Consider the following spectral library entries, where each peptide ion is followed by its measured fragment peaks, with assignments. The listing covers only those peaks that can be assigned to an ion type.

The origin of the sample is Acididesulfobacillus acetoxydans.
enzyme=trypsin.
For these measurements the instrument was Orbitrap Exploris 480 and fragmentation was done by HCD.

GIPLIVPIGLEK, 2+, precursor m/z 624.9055
129.103 38 y1-H2O+
143.119 186 a2+
147.114 35 y1+
171.114 37 b2+
183.150 542 int IP-CO
211.145 651 int IP
227.177 22 int LI
258.145 14 y2-H2O+
268.167 70 b3+
276.158 26 y2+
310.214 20 int IVP
324.230 369 int IPL
353.257 42 a4+
381.253 89 b4+
389.242 18 y3+
423.299 114 int PLIV
446.264 85 y4+
494.335 28 b5+
510.297 59 int PIGLE
539.850 452 y10++
559.345 24 y5+
593.405 30 b6+
638.385 31 y6-H2O+
656.401 999 y6+
690.462 14 b7+
737.462 24 y7-H2O+
755.470 571 y7+
868.556 771 y8+
981.639 249 y9+
1078.693 142 y10+
Estimated probability: 99%

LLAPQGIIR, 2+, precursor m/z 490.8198
101.072 26 imm. Q
141.103 33 int AP-CO
169.098 25 int AP
175.121 76 y1+
199.182 563 a2+
226.120 49 int PQ
227.177 545 b2+
298.215 59 b3+
333.702 51 y6-NH3++
342.216 707 y6++
377.734 161 y7++
396.226 19 int PQGI
458.310 172 y4+
569.339 23 y5-NH3+
586.369 190 y5+
666.393 37 y6-NH3+
683.424 999 y6+
754.462 808 y7+
867.544 121 y8+
Estimated probability: 99%

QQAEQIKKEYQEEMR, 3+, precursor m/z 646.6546
175.120 114 y1+
240.099 119 b2-NH3+
306.160 89 y2+
620.809 98 y9++
640.651 552 p-H2O+++
640.982 999 p-NH3+++
692.313 83 y5+
841.420 224 y13++
855.373 115 y6+
984.411 133 y7+
1112.508 79 y8+
Estimated probability: 99%

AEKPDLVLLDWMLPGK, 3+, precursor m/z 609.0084
129.103 453 y1-H2O+
159.093 280 imm. W
204.137 155 y2+
301.188 999 y3+
414.271 236 y4+
654.349 371 b6+
731.403 195 y6+
753.414 466 b7+
846.432 347 y7+
866.499 238 b8+
Estimated probability: 99%

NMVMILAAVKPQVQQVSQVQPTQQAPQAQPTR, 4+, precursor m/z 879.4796
101.072 192 imm. Q
216.099 97 int SQ
218.098 179 a2+
246.092 345 b2+
297.158 88 int QAP
327.168 90 int QPT
345.161 587 b3+
356.197 87 y3-NH3+
373.223 458 y3+
399.220 287 y7++
455.231 99 int QPTQ
476.203 223 b4+
501.282 133 y4+
526.264 184 int PTQQA
589.289 220 b5+
653.338 193 y12-NH3++
661.849 387 y12++
680.378 132 int PQVQQV
702.378 99 b6+
716.873 109 y13-H2O++
773.405 115 b7+
797.431 999 y7+
826.466 96 b15++
844.445 103 b8+
868.468 384 y8+
943.518 139 b9+
996.520 279 y9+
1107.554 89 y10-NH3+
1124.581 184 y10+
1322.690 641 y12+
Estimated probability: 99%

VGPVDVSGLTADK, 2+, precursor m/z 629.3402
129.103 899 a2+
147.114 284 y1+
551.298 674 y11++
620.831 587 p-NH3++
691.367 567 y7+
790.436 347 y8+
905.467 999 y9+
1101.586 237 y11+
1158.602 250 y12+
Estimated probability: 99%